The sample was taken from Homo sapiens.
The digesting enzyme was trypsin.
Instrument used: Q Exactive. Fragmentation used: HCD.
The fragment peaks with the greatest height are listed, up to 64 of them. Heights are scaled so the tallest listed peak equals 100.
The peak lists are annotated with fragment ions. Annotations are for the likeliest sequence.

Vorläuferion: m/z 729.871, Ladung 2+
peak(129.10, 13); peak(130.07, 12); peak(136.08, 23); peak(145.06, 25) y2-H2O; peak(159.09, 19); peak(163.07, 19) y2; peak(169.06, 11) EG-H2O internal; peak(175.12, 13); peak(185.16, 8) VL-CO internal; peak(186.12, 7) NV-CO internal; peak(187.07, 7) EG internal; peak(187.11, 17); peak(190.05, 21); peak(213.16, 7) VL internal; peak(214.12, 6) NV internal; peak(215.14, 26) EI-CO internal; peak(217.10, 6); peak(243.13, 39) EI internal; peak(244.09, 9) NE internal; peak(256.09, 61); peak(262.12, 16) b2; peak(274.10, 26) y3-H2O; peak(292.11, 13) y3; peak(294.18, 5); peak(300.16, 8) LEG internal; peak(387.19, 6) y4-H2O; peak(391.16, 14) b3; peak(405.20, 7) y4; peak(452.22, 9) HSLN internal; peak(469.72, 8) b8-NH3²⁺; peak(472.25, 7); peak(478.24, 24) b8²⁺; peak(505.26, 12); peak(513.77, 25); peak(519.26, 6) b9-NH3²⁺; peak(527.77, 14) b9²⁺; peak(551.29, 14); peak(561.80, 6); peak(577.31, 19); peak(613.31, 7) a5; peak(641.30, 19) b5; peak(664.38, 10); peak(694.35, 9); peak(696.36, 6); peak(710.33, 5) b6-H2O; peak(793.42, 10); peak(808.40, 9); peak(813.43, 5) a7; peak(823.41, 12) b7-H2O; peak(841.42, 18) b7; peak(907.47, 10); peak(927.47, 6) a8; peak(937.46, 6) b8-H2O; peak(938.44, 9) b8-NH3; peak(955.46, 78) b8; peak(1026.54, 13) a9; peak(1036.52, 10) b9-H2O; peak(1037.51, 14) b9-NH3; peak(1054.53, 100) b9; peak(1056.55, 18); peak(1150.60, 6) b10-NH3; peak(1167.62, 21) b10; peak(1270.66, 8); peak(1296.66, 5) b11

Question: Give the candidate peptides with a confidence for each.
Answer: FNEIHSLNVLEGS - secure, 99%

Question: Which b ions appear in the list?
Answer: b2, b3, b5, b7, b8, b9, b10 and b11.

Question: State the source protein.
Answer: Gamma-crystallin D (CRYGD, P07320), residues 118 to 130.

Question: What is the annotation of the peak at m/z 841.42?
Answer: You are looking at b7 at m/z 841.42, which corresponds to the first 7 residues (FNEIHSL), charge 1+.

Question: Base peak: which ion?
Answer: The ion observed at m/z 1054.53 is b9. It represents the first 9 residues (FNEIHSLNV), charge 1+.